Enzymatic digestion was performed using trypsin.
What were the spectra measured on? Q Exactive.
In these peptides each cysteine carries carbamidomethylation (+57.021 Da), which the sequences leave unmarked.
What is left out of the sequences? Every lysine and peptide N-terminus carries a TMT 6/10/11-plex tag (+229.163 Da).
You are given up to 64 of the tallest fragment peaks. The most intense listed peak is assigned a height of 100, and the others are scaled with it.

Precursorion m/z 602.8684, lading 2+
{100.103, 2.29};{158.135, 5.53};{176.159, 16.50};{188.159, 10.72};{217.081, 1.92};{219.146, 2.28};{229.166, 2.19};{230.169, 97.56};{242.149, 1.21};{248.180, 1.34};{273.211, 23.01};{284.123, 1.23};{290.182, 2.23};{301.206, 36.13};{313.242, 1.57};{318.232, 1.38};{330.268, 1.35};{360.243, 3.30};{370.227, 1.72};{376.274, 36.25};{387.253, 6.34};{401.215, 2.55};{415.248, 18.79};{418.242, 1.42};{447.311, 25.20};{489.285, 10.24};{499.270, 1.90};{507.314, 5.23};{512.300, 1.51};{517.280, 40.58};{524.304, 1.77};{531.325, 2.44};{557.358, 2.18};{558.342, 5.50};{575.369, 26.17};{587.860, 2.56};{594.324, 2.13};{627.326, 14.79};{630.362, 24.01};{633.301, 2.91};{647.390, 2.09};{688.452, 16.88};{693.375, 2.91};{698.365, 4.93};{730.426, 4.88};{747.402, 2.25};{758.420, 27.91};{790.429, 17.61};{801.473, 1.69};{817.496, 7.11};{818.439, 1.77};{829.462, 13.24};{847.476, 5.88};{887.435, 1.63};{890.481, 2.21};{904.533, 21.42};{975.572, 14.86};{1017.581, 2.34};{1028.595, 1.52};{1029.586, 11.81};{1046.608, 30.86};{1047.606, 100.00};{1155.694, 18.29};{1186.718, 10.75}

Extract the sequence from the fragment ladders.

Given a precursor m/z of 602.8684 and a charge of 2+, the neutral mass equals 1203.722 Da.

From the C-terminus, the y series, with water plus one proton (19.018) as its origin:
y1 376.274: +357.256 = K(+229.16)
y2 447.311: +71.037 = A
y3 575.369: +128.058 = Q
y4 688.452: +113.083 = L/I
y5 817.496: +129.044 = E
y6 904.533: +87.037 = S
Remainder from the last y ion to MH+: 300.20 = A with the terminal +229.16

b-ion ladder, read starting at the N-terminus, from a single proton (1.007):
b1 301.206: +300.199 = A with the terminal +229.16
b3 517.280: +216.074 = a gap that may be D + T, or E + S (this step gives no order)
b4 630.362: +113.082 = L/I
b5 758.420: +128.058 = Q
b6 829.462: +71.042 = A
From the final b ion to the whole peptide (MH+ minus water): 357.26 = K(+229.16)

Calculated mass 1203.723 Da; matched peptide ASEIQAK. Caveat: nothing in these steps tells L from I.

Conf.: 99%
Peak assignments: 217.08 = internal SE, 230.17 = whole tag, 242.15 = internal IQ, 273.21 = a1, 301.21 = b1, 360.24 = a2, 370.23 = b2-H2O, 376.27 = y1, 447.31 = y2, 489.29 = a3, 499.27 = b3-H2O, 517.28 = b3, 557.36 = y3-H2O, 558.34 = y3-NH3, 575.37 = y3, 630.36 = b4, 688.45 = y4, 730.43 = a5, 758.42 = b5, 817.50 = y5, 829.46 = b6, 904.53 = y6